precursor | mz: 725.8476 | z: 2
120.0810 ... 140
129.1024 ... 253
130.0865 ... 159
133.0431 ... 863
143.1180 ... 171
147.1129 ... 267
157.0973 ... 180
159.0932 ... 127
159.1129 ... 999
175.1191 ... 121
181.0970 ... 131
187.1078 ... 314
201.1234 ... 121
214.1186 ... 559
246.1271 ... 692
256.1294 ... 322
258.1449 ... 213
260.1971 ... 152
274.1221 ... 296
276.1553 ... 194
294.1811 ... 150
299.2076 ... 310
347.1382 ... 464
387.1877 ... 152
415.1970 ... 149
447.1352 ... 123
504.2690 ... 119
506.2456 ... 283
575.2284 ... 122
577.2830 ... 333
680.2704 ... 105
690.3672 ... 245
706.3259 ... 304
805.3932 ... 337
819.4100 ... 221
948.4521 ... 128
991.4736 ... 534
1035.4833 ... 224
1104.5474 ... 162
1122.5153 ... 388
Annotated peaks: 147.1129 -> y1 | 276.1553 -> y2 | 506.2456 -> y4 | 577.2830 -> y5 | 690.3672 -> y6 | 805.3932 -> y7 | 991.4736 -> y8 | 1104.5474 -> y9 | 187.1078 -> b2 | 347.1382 -> b3 | 129.1024 -> y1-H2O | 130.0865 -> y1-NH3 | 258.1449 -> y2-H2O | 387.1877 -> y3-H2O | 159.1129 -> a2 | 246.1271 -> int(C[+57.0215]L-CO) | 274.1221 -> int(C[+57.0215]L) | 415.1970 -> int(LWD) | 575.2284 -> int(C[+57.0215]LWD) | 133.0431 -> imm C(cam) | 159.0932 -> imm W
Possible identities:
1) SVC[+57.0215]LWDIATEEK (very high)
Molecular formula: C63H99N15O22S
Calculated mass: 1449.6810 Da
Precursor error: -0.2 ppm
Share of listed intensity explained: 64%
Bonds covered: 9 of 11
From protein: U3 small nucleolar RNA-associated protein 15 homolog (LOC118274166, A0A2H1WFH4)

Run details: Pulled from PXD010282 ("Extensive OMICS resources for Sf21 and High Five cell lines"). The study's record names Spodoptera frugiperda and Trichoplusia ni. Experimental condition: strain: Sf21; material: cells; extract: tryptic peptides, high pH reversed-phase prefractionated; method: MaxQuant Andromeda peak list, HCD FTMS. The digesting enzyme was trypsin. Fragment m/z values are singly charged equivalents where a charge could be assigned, and as recorded otherwise.